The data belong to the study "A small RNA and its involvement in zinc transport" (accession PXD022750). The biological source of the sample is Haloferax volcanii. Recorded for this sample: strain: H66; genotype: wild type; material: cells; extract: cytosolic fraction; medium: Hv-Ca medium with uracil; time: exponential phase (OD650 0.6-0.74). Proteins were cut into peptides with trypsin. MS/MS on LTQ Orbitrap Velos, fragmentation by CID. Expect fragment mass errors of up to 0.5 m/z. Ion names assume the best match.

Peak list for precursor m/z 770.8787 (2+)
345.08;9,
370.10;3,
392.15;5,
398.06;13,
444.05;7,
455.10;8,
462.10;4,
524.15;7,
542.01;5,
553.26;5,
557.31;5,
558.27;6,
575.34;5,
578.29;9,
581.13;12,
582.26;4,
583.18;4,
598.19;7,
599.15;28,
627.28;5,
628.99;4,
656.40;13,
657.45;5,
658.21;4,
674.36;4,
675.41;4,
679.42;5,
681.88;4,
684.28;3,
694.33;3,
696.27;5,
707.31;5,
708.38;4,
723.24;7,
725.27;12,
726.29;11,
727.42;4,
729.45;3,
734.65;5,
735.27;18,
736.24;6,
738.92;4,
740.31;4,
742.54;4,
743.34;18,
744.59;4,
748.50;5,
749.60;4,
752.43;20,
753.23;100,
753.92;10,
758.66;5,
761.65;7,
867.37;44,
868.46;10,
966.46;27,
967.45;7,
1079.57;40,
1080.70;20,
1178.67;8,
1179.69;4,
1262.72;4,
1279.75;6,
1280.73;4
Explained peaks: 392.15 is y(4)+, 578.29 is y(6)+, 679.42 is y(7)+, 867.37 is y(9)+, 966.46 is y(10)+, 1079.57 is y(11)+, 1178.67 is y(12)+, 1279.75 is y(13)+, 462.10 is b(4)+, 575.34 is b(5)+, 674.36 is b(6)+, 1262.72 is y(13)-NH3+, 345.08 is b(3)-H2O+, 557.31 is b(5)-H2O+, 558.27 is b(5)-NH3+, 656.40 is b(6)-H2O+, 868.46 is y(9)+ isotope, 967.45 is y(10)+ isotope, 1080.70 is y(11)+ isotope, 1179.69 is y(12)+ isotope, 1280.73 is y(13)+ isotope
Match: M(+15.99)NTVLVTSTGESTGK
Chance of being right: 0.99
Mods: oxidation on M1
Explained intensity: 37%
Bonds covered: 8 of 14
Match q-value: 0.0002
Protein's organism: Haloferax volcanii
Order not fixed by the main ion series: M1-N2, T7-S8, G10-E11, S12-K15